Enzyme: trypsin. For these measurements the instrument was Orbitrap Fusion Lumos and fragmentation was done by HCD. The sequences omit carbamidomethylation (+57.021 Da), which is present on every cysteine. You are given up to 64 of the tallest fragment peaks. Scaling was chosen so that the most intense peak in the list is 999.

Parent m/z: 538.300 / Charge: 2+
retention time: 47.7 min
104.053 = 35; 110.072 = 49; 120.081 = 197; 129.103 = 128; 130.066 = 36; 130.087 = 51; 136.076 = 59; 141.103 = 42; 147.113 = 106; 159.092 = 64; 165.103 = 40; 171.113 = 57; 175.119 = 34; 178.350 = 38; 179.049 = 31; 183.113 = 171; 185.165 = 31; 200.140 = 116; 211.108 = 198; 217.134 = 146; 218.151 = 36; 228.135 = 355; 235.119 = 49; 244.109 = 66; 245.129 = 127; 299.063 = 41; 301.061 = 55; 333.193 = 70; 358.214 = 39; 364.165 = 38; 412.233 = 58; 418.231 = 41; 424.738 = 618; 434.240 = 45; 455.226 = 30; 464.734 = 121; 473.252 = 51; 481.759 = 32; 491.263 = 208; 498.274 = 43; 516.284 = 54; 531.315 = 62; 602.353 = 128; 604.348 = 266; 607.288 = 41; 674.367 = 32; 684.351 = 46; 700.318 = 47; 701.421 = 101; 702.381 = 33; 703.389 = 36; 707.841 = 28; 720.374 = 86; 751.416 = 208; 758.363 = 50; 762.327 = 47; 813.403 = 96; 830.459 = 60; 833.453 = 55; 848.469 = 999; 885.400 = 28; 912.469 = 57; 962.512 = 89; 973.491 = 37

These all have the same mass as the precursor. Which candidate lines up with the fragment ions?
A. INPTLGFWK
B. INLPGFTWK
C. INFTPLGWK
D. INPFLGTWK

D fits best. The b and y ion matches total 8 for A, 8 for B, 7 for C and 11 for D.

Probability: 0.99
Assignments:
y_1+ 147.113
y_2+ 333.193
y_3+ 434.240
y_4+ 491.263
y_5+ 604.348
y_6+ 751.416
y_7+ 848.469
y_7++ 424.738
y_8+ 962.512
y_8++ 481.759
b_2+ 228.135
y_1-H2O+ 129.103
y_1-NH3+ 130.087
y_4-H2O+ 473.252
y_7-H2O+ 830.459
b_2-NH3+ 211.108
b_4-NH3+ 455.226
b_8-NH3+ 912.469
a_2+ 200.140
int LG 171.113
int PF-CO 217.134
int PF 245.129
int PFL 358.214
int PFLGT 516.284
imm(F) 120.081
imm(W) 159.092